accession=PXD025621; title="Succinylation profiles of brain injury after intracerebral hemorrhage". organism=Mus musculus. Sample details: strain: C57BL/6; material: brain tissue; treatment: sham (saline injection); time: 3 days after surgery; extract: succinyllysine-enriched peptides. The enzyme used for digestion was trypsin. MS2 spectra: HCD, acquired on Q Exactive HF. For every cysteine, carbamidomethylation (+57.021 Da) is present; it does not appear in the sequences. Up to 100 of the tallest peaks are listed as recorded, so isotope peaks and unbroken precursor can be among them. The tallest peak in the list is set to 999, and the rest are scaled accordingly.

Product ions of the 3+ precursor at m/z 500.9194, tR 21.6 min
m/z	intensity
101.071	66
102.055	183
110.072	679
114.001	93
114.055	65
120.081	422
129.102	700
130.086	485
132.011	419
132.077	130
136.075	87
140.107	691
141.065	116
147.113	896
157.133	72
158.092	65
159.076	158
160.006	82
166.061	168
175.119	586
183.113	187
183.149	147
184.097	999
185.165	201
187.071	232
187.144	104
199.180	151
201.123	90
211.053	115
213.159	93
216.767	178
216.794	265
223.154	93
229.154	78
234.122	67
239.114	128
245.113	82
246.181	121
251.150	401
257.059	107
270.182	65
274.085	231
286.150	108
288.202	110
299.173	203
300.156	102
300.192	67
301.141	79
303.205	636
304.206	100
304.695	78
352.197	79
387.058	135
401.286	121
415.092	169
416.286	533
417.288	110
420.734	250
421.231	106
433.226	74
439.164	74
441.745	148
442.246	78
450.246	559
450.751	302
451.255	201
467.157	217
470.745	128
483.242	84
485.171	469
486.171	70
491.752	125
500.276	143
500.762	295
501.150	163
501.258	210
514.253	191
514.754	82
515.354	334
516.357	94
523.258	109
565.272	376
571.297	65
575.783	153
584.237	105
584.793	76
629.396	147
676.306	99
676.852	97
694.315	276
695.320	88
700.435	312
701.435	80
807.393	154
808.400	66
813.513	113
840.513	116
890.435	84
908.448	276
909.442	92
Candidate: NK(succ)IHTLEDFQR, 0.99
Mods: succinylation on K2
Monoisotopic mass: 1499.7369 Da
Precursor error: -0.3 ppm
Matched intensity: 23%
Backbone bonds with an ion: 7 of 10
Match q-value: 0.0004
From protein: 3-hydroxyacyl-CoA dehydrogenase type-2 (Hsd17b10, O08756)
Residues: 106-116
Taxon: Mus musculus
Neutral mass: 1499.736 Da
Residues the ladder does not order: N1-I3, F9-Q10
Peak annotations: 101.071 (immonium Q), 102.055 (immonium E), 110.072 (immonium H), 120.081 (immonium F), 158.092 (y1-NH3), 175.119 (y1), 286.150 (y2-NH3), 352.197 (int IHT), 450.246 (y3), 514.253 (y8-H2O++), 514.754 (y8-H2O++ isotope), 523.258 (y8++), 565.272 (y4), 676.306 (y5-H2O), 694.315 (y5), 695.320 (y5 isotope), 807.393 (y6), 808.400 (y6 isotope), 890.435 (y7-H2O), 908.448 (y7)